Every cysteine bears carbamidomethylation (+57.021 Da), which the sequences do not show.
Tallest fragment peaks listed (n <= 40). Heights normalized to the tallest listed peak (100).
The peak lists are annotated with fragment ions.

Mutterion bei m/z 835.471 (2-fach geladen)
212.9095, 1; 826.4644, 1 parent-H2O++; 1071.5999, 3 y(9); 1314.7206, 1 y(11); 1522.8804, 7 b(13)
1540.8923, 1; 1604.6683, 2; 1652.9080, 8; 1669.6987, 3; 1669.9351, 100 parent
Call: LLEKDRQNRLGAKE
Conf.: 0.60

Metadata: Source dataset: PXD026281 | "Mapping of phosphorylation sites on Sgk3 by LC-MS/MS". The sample was taken from Homo sapiens. Recorded for this sample: strain: Sf9 insect cells (expression host); material: purified recombinant Sgk3 protein; extract: GluC digest. Enzyme: Glu-C. Instrument used: Q Exactive. Fragment peaks have been charge-reduced to 1+ wherever their charge could be determined.